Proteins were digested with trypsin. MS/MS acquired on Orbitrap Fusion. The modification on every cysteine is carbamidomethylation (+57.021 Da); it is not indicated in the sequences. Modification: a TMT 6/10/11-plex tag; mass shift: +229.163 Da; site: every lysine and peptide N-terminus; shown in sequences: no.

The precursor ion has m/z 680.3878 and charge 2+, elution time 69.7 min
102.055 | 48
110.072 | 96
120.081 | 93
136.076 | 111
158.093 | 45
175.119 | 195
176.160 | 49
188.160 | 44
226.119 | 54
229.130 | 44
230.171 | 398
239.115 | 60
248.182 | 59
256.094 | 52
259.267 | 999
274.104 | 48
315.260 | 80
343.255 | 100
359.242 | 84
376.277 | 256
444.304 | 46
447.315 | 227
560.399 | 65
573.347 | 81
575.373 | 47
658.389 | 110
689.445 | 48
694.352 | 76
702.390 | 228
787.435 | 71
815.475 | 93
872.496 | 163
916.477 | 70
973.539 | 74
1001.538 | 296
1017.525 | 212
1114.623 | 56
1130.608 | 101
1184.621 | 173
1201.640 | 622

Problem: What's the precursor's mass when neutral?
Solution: Mass (neutral) 1358.761 Da, computed as (m/z − 1.00728) × 2.

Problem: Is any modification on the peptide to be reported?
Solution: No modifications to list.

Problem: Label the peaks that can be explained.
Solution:
m/z 175.119: y(1)
m/z 359.242: y(3)
m/z 658.389: y(6)
m/z 787.435: y(7)
m/z 916.477: y(8)
m/z 1017.525: y(9)
m/z 343.255: b(1)
m/z 444.304: b(2)
m/z 573.347: b(3)
m/z 702.390: b(4)
m/z 815.475: b(5)
m/z 872.496: b(6)
m/z 1001.538: b(7)
m/z 1114.623: b(8)
m/z 158.093: y(1)-NH3
m/z 229.130: y(2)-NH3
m/z 315.260: a(1)
m/z 973.539: a(7)
m/z 102.055: imm E
m/z 230.171: whole tag

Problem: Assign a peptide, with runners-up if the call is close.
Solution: LTEELGELAR (confidence 99%)

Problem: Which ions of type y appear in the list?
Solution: y1, y3, y6, y7, y8 and y9.

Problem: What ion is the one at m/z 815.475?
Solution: m/z 815.475 is identified as b(5), representing the first 5 residues (LTEEL), charge 1+.

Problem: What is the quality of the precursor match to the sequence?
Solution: We calculate m/z 680.3877, so the error is +0.2 ppm.

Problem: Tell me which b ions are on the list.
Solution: b1, b2, b3, b4, b5, b6, b7 and b8.